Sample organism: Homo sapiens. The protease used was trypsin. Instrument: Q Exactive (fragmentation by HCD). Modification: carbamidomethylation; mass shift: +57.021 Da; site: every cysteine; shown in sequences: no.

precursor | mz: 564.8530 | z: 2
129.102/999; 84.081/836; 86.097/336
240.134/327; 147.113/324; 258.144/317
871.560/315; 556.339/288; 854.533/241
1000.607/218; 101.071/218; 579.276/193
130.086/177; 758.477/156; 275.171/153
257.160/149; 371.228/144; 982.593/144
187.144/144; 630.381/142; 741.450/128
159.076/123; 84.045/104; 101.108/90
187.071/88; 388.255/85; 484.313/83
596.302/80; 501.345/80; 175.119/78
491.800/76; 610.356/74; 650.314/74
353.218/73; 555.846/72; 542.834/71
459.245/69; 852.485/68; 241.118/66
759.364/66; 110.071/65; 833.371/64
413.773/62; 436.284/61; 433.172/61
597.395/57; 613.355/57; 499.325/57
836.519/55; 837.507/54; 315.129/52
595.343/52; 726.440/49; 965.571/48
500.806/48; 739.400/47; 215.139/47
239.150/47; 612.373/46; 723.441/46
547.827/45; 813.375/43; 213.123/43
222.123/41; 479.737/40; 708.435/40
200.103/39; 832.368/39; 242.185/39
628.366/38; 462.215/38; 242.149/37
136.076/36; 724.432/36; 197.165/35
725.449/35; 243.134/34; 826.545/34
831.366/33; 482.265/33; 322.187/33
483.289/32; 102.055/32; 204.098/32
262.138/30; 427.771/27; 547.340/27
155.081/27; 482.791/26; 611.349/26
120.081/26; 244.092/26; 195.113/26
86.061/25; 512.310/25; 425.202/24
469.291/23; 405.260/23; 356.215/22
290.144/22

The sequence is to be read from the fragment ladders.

Neutral precursor mass: 1127.691 Da, from m/z 564.8530 at charge 2+.

Stepping through the y ions from the C-terminus, beginning from water plus a proton (19.018):
y1 147.113: +128.095 = K
y2 275.171: +128.058 = Q
y3 388.255: +113.084 = L/I
y5 630.381: +242.126 = a gap (could be E + L/I, or K + N, in either order)
y6 758.477: +128.096 = K
y7 871.560: +113.083 = L/I
y8 1000.607: +129.047 = E
The last y ion falls 128.09 short of MH+, which corresponds to K

From a start of one proton (1.007), the b ions read from the N-terminal end:
b2 258.144: +257.137 = a gap (could be E + K, or R + T, in either order)
b3 371.228: +113.084 = L/I
b4 499.325: +128.097 = K
b5 628.366: +129.041 = E
b6 741.450: +113.084 = L/I
b7 854.533: +113.083 = L/I
b8 982.593: +128.060 = Q
Last b ion to whole peptide (MH+, less water): 128.10 = K

KELKELIQK matches; calculated mass 1127.691 Da. The masses do not tell L from I, so that choice is not read from the ladders.

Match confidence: confident
Fragment assignments: 147.113: y1 | 275.171: y2 | 388.255: y3 | 630.381: y5 | 758.477: y6 | 871.560: y7 | 436.284: y7 2+ | 1000.607: y8 | 500.806: y8 2+ | 258.144: b2 | 371.228: b3 | 499.325: b4 | 628.366: b5 | 741.450: b6 | 854.533: b7 | 427.771: b7 2+ | 982.593: b8 | 491.800: b8 2+ | 129.102: y1-H2O | 130.086: y1-NH3 | 257.160: y2-H2O | 484.313: y4-NH3 | 612.373: y5-H2O | 613.355: y5-NH3 | 240.134: b2-H2O | 241.118: b2-NH3 | 353.218: b3-H2O | 610.356: b5-H2O | 723.441: b6-H2O | 836.519: b7-H2O | 837.507: b7-NH3 | 965.571: b8-NH3 | 482.791: b8-H2O 2+ | 483.289: b8-NH3 2+ | 101.108: a1 | 555.846: parent-H2O 2+ | 556.339: parent-NH3 2+ | 215.139: internal-EL-CO | 242.149: internal-IQ | 242.185: internal-LK | 243.134: internal-EL | 356.215: internal-ELI | 84.045: E-H2O immonium | 84.081: K-NH3 immonium | 86.097: L/I immonium | 101.071: Q immonium | 102.055: E immonium